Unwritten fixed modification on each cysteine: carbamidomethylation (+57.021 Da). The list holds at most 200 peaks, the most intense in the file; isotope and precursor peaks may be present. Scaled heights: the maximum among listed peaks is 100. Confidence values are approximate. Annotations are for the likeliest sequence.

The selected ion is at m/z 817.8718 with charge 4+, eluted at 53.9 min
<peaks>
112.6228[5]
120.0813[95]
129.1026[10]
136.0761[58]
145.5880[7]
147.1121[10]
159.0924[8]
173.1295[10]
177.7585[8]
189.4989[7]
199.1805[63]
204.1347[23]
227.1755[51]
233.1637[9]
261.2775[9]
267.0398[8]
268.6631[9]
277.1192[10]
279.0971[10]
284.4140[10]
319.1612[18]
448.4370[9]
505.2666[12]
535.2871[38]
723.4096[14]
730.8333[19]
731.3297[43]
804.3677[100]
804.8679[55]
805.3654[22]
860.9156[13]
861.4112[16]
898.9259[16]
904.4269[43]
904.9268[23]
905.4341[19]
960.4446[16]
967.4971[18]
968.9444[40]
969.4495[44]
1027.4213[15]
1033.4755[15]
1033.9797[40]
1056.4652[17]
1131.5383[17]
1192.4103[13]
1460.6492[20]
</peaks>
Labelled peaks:
y(1) 147.1121
y(2) 204.1347
y(3) 319.1612
y(6) 723.4096
y(12)++ 730.8333
y(13)++ 804.3677
y(14)++ 860.9156
y(15)++ 904.4269
y(16)++ 968.9444
y(17)++ 1033.4755
b(2) 227.1755
b(4) 505.2666
b(12) 1460.6492
y(1)-H2O 129.1026
y(16)-NH3++ 960.4446
a(2) 199.1805
internal FE 277.1192
internal YD 279.0971
imm F 120.0813
imm Y 136.0761
y(12)++ M+1 731.3297
y(13)++ M+1 804.8679
y(13)++ M+2 805.3654
y(14)++ M+1 861.4112
y(15)++ M+1 904.9268
y(15)++ M+2 905.4341
y(16)++ M+1 969.4495
y(17)++ M+1 1033.9797
Best candidate: IIYDYGTDNFEESIFSQDYEDKYLDGK at M+1, probability 0.75; else IIYDYGTDN[+0.9840]FEESIFSQDYEDKYLDGK, probability 0.15
Source protein: Mimecan (OGN, P20774); Protein positions: 29-55; Taxon: Homo sapiens; Neutral mass: 3267.458 Da (M+1 peak)

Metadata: The specimen is from Homo sapiens. The protein sample was treated with trypsin for digestion. How were the ions fragmented? By HCD.